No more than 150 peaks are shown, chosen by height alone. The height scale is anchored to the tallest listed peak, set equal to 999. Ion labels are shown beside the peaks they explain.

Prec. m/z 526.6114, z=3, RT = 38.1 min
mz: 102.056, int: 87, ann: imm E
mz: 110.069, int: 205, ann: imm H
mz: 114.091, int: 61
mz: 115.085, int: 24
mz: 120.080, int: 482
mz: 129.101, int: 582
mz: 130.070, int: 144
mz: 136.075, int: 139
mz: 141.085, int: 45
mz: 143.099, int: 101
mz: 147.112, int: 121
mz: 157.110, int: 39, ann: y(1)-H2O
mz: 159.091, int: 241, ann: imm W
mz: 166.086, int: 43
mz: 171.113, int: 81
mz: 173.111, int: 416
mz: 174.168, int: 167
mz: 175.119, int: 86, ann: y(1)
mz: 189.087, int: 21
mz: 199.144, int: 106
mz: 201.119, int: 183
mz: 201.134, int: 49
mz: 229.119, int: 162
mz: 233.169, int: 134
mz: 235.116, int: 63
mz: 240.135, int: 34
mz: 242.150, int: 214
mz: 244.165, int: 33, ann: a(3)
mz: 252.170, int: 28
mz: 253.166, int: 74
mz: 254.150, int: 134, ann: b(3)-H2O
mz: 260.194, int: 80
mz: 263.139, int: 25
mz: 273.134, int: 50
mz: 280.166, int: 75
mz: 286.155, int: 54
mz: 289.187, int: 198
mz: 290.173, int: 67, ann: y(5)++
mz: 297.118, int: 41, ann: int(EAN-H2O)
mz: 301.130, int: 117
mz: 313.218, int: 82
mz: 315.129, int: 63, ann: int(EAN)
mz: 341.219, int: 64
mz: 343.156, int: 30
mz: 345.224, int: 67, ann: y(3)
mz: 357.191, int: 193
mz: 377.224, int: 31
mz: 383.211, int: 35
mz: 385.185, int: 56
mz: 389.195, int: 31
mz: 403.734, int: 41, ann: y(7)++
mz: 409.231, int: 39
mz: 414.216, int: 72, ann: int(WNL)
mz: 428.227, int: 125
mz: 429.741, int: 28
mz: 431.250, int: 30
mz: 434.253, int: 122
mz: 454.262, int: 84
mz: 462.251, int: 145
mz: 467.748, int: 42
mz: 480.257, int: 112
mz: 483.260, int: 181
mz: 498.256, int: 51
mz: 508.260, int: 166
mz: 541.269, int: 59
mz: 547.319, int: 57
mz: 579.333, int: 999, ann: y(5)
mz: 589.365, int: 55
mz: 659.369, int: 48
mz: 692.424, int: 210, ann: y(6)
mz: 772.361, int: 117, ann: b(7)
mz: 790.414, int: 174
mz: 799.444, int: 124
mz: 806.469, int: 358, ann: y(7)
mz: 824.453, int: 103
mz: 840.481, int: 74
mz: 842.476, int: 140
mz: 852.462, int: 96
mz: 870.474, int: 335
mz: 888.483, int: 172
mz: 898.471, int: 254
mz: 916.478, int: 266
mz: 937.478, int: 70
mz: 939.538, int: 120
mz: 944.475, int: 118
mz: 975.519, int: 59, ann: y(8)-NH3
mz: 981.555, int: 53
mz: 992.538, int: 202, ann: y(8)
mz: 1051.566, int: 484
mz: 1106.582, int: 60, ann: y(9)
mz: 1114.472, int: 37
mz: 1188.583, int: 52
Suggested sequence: ATVEANWNLPHLGR [very strong]
Formula: C70H108N22O20
Calculated monoisotopic mass: 1576.8110 Da
Precursor error: +0.9 ppm
Matched intensity: 27%
Bonds covered: 7 of 13
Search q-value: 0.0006

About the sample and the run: Cleavage enzyme: trypsin.